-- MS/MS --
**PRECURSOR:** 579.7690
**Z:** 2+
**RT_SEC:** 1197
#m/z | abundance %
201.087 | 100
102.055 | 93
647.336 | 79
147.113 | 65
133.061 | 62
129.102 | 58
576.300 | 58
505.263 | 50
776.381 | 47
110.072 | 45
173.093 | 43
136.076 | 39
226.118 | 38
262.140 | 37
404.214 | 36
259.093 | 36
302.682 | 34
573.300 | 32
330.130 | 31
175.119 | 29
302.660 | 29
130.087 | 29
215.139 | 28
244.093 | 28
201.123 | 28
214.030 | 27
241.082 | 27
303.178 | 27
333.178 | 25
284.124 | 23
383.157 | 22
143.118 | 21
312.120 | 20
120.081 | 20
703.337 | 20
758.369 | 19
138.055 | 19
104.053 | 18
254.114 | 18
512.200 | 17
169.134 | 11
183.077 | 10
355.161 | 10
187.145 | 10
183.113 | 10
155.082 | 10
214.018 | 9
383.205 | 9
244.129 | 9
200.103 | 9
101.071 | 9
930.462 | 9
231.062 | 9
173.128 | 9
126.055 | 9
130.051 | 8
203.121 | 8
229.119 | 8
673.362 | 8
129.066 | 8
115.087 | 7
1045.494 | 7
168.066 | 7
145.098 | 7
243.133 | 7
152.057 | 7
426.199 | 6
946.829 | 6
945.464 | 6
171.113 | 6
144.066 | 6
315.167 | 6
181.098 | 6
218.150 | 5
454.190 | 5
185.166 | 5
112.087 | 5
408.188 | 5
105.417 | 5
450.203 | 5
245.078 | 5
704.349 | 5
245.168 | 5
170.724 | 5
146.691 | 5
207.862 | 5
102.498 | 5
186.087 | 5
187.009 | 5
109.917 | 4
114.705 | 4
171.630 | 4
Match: (-17.03)-QAAEEAATAADK - 99%
Modifications: cyclisation to pyroglutamate on the N-terminus | Elemental formula: C47H75N13O21 | Error: +2.9 ppm | Intensity explained: 44% | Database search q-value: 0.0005
Peak identities: 101.07 [Q immonium], 102.06 [E immonium], 129.10 [y1-18], 130.09 [y1-17], 147.11 [y1], 155.08 [a2], 183.08 [b2], 226.12 [a3], 244.13 [y2-18], 254.11 [b3], 262.14 [y2], 312.12 [int AEE-18], 315.17 [y3-18], 330.13 [int AEE], 333.18 [y3], 355.16 [a4], 383.16 [b4], 404.21 [y4], 505.26 [y5], 512.20 [b5], 576.30 [y6], 647.34 [y7], 758.37 [y8-18], 776.38 [y8]

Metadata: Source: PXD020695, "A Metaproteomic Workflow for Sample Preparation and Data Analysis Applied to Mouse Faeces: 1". Peptides were produced with trypsin as the protease. Recorded with HCD fragmentation (instrument: Q Exactive HF).